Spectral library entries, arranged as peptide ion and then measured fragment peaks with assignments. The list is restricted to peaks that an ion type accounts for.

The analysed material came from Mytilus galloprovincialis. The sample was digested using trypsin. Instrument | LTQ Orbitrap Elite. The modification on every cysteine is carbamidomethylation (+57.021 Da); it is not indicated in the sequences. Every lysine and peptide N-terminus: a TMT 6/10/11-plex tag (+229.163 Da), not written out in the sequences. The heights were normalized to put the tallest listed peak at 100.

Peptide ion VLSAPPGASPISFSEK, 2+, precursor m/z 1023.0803
183.1477 5 int(PI-CO)
211.1429 4 int(PI)
226.1177 6 int(PGA)
230.1683 91 cleaved tag
252.1329 6 int(PPG)
280.1627 6 int(SPI-H2O)
298.1735 5 int(SPI)
301.2410 37 a1
323.1694 9 int(APPG)
329.2362 64 b1
376.2725 15 y1
410.1997 18 int(PPGAS)
414.3242 7 a2
442.3190 40 b2
501.3557 24 a3
505.3134 7 y2
511.3386 11 b3-H2O
529.3501 100 b3
572.3929 24 a4
582.3756 12 b4-H2O
592.3435 29 y3
600.3867 36 b4
739.4186 14 y4
808.4344 8 y5-H2O
826.4467 35 y5
1036.5785 52 y7
1123.6030 14 y8
1330.7139 5 y11-H2O
Assignment confidence: 99%

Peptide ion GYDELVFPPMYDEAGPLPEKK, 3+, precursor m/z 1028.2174
120.0804 29 imm F
136.0754 5 imm Y
167.1173 3 int(PP-CO)
195.1122 3 int(PP)
201.1048 3 int(PM-CO)
229.0999 4 int(PM)
230.1698 32 cleaved tag
287.1912 4 b1
326.1521 9 int(PPM)
376.2752 7 y1
392.1615 3 int(PMY)
422.2599 4 a2
450.2531 5 b2
489.2153 4 int(PPMY)
507.1896 6 int(PMYD)
565.2808 39 b3
604.2427 18 int(PPMYD)
666.3283 12 a4
694.3224 79 b4
733.2842 7 int(PPMYDE)
733.5319 6 y2
779.4114 27 a5
807.4063 100 b5
878.4799 16 a6
906.4753 83 b6
959.6277 60 y4
1025.5475 11 a7
1053.5427 38 b7
1169.7616 8 y6
1226.7861 10 y7
2030.0912 5 y14
Assignment confidence: 99%

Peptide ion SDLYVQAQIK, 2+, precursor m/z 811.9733
101.0695 4 imm Q
136.0746 8 imm Y
230.1684 87 cleaved tag
289.2054 4 a1
317.2003 11 b1
328.1591 4 int(QAQ)
376.2731 40 y1
391.1942 4 int(YVQ)
392.1789 4 int(DLY)
432.2263 100 b2
489.3559 15 y2
517.3142 12 a3
545.3085 59 b3
600.3874 3 y3-NH3
617.4142 13 y3
680.3766 30 a4
688.4502 18 y4
708.3716 79 b4
779.4454 12 a5
799.4789 5 y5-NH3
807.4390 41 b5
816.5082 16 y5
907.5033 9 a6
915.5717 12 y6
935.4960 34 b6
1006.5345 14 b7
1078.6304 2 y7
1134.5944 7 b8
1191.7102 3 y8
1622.9362 7 p
Assignment confidence: 99%

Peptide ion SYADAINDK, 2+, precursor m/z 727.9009
136.0757 5 imm Y
230.1705 100 cleaved tag
258.1093 2 int(ADA)
289.2078 15 a1
317.2026 34 b1
350.1346 4 int(YAD)
376.2764 41 y1
421.1729 2 int(YADA)
452.2718 16 a2
462.2581 1 b2-H2O
473.2941 2 y2-H2O
480.2669 19 b2
491.3033 10 y2
523.3073 7 a3
551.3038 11 b3
588.3199 3 y3-NH3
605.3470 20 y3
648.3190 2 b4-H2O
666.3306 82 b4
709.3731 6 a5
718.4320 6 y4
737.3673 37 b5
789.4686 14 y5
822.4584 7 a6
850.4525 12 b6
904.4920 6 y6
964.4988 4 b7
975.5297 5 y7
1079.5217 14 b8
1138.5911 4 y8
1454.7924 9 p
Assignment confidence: 99%